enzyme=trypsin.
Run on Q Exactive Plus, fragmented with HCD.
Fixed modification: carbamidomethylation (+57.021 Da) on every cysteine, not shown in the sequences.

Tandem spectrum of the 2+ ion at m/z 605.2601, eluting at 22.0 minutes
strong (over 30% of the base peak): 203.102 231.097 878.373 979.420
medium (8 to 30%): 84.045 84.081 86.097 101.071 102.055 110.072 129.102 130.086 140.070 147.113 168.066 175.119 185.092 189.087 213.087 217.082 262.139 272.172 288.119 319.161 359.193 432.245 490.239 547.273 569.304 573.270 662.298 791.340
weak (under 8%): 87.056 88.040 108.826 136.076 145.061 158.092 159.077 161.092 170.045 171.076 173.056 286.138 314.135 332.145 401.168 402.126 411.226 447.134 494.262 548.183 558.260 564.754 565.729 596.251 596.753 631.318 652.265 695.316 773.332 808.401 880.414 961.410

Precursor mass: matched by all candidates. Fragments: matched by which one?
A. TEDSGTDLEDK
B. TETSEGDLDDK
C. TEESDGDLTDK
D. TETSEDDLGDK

The answer is D.

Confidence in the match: near certain, 99%
Assigned peaks: 84.05 (immonium E-H2O); 84.08 (immonium K-NH3); 86.10 (immonium L/I); 88.04 (immonium D); 102.06 (immonium E); 129.10 (y1-H2O); 130.09 (y1-NH3); 145.06 (internal-GD-CO); 147.11 (y1); 161.09 (internal-TS-CO); 171.08 (internal-TS-H2O); 173.06 (internal-GD); 189.09 (internal-TS); 203.10 (a2); 213.09 (b2-H2O); 217.08 (internal-SE); 231.10 (b2); 262.14 (y2); 286.14 (internal-DLG); 314.14 (b3-H2O); 319.16 (y3); 332.15 (b3); 401.17 (b4-H2O); 432.25 (y4); 447.13 (internal-SEDD); 547.27 (y5); 596.25 (parent-H2O²⁺); 596.75 (parent-H2O²⁺+i); 662.30 (y6); 773.33 (y7-H2O); 791.34 (y7); 878.37 (y8); 961.41 (y9-H2O); 979.42 (y9)